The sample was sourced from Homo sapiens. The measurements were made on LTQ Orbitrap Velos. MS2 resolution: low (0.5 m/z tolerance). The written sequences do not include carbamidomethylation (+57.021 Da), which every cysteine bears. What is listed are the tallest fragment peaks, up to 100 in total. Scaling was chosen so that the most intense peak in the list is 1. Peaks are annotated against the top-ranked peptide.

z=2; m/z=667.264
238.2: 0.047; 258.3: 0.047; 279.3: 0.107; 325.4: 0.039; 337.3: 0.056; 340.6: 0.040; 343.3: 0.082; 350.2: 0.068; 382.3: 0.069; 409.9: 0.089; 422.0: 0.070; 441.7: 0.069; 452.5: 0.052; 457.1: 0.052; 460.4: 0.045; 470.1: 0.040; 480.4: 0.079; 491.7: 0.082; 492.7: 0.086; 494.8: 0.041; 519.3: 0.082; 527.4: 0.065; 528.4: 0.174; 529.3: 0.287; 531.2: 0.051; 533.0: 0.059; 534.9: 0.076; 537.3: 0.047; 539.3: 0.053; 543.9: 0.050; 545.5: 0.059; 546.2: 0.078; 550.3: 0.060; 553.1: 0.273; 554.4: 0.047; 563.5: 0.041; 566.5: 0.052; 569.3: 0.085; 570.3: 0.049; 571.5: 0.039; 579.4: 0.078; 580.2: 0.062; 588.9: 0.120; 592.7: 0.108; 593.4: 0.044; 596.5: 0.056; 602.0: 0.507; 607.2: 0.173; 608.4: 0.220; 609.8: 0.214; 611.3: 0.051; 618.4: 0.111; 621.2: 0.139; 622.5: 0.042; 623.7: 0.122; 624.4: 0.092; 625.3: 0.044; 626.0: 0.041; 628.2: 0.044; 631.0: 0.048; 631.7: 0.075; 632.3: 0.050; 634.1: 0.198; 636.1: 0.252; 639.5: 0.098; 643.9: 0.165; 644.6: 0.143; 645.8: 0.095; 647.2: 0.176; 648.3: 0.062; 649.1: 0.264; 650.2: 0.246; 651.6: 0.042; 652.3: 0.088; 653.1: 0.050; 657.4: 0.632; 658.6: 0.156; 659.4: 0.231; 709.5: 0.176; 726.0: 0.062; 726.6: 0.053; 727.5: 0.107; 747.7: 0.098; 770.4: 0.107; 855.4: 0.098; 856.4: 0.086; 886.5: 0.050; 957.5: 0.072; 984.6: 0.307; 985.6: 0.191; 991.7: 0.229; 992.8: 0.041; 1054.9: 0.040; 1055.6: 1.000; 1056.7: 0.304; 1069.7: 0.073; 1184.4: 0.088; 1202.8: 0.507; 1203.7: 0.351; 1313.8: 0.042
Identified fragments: 1055.6 b9; 1202.8 b10; 1203.7 b10 13C; 984.6 b8; 1056.7 b9 13C; 991.7 y8; 608.4 y5 or b5-NH3; 985.6 b8 13C; 709.5 y6; 618.4 prec-H3PO4++; 279.3 y2; 855.4 b7; 343.3 b3; 957.5 b9-H3PO4; 350.2 y3; 527.4 b5-H3PO4; 726.6 b6; 886.5 b8-H3PO4; 992.8 y8 13C; 325.4 b3-H2O
Candidates, best first:
  DVQS(ph)DTEEAFI (prob. 0.95)
Modified residues: phosphorylation on S4; Monoisotopic mass: 1332.5123 Da; Matched intensity: 33%; Backbone bonds with an ion: 7 of 10; Residues whose order the peaks leave open: D1-Q3, S4-D5